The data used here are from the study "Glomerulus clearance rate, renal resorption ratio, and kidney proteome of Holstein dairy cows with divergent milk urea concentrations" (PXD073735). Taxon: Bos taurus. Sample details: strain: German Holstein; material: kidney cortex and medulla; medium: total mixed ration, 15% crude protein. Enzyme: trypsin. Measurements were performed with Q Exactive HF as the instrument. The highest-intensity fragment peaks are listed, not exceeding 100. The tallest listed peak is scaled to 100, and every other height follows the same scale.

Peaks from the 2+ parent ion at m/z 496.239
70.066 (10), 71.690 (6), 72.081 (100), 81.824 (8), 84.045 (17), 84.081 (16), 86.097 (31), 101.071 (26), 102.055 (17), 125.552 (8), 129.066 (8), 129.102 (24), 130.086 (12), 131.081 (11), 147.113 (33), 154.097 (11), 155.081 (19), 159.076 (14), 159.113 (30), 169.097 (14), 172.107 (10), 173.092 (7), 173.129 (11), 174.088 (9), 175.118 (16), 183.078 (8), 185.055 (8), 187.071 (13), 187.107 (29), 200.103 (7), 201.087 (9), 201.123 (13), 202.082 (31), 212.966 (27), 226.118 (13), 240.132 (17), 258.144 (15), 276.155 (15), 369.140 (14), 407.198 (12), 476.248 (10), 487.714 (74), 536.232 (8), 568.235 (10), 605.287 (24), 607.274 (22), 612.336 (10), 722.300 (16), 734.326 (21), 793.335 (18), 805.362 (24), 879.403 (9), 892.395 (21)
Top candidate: VSAEETAER
Probability: 99%
Chemical formula: C39H66N12O18; Theoretical neutral mass: 990.4618 Da; Share of listed intensity explained: 37%; Bond coverage: 6 of 8; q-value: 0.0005; From protein: E3 ubiquitin-protein ligase RNF213 (LOC509283, A0A3Q1LV49); Residues whose order the peaks leave open: T6-E8
Fragment matches: 72.08 (immonium V) | 84.05 (immonium E-H2O) | 102.06 (immonium E) | 159.11 (a2) | 169.10 (b2-H2O) | 175.12 (y1) | 187.11 (b2) | 240.13 (b3-H2O) | 258.14 (b3) | 476.25 (y4) | 605.29 (y5) | 734.33 (y6) | 805.36 (y7) | 892.40 (y8)
Likely also present: QAADAEMEK (2+, m/z 496.72): 147.11 (y1) | 200.10 (b2) | 276.16 (y2) | 407.20 (y3) | 607.27 (y5) | 722.30 (y6) | 793.34 (y7)